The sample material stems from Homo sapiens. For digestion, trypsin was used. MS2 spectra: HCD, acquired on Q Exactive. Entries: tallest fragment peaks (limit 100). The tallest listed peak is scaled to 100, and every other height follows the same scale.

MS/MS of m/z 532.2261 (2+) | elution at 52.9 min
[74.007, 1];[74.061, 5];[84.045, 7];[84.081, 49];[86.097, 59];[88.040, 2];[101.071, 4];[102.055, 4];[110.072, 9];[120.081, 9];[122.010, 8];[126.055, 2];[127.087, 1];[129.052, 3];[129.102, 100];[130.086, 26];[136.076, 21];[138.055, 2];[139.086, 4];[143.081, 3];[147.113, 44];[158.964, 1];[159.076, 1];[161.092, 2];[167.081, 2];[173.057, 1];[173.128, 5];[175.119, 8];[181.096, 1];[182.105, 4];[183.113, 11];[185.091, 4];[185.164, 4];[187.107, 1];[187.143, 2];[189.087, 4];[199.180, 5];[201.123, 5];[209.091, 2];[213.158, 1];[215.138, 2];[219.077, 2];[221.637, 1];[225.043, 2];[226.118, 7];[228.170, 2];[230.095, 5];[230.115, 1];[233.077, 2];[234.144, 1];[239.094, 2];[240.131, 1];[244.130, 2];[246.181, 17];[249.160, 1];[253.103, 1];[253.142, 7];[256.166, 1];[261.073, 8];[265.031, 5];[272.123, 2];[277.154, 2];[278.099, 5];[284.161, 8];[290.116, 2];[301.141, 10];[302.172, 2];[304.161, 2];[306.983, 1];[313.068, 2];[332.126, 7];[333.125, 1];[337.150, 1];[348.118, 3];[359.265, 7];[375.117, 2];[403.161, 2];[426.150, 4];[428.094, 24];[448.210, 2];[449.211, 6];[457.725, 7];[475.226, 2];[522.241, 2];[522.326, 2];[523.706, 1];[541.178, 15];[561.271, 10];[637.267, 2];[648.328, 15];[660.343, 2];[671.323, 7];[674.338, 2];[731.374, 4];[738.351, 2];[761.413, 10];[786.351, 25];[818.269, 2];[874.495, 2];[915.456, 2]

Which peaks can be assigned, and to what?
84.081 imm K-NH3; 86.097 imm L/I; 88.040 imm D; 122.010 a_1; 129.102 y_1-H2O; 130.086 y_1-NH3; 136.076 imm Y; 147.113 y_1; 228.170 y_2-H2O; 246.181 y_2; 261.073 b_2-NH3; 278.099 b_2; 359.265 y_3; 375.117 b_3-H2O; 426.150 internal C[Methylthio]YL; 428.094 internal DC[Methylthio]Y; 449.211 y_7-NH3++; 457.725 y_7++; 522.326 y_4; 541.178 internal DC[Methylthio]YL; 671.323 y_5; 786.351 y_6; 818.269 b_6

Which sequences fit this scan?
- C[Methylthio]KDC[Methylthio]YLVK | near certain, 99%

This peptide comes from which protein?
Large ribosomal subunit protein bL36m (MRPL36, Q9P0J6), residues 76 to 83.

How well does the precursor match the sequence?
Using the theoretical m/z of 532.2258, one obtains an error of +0.6 ppm.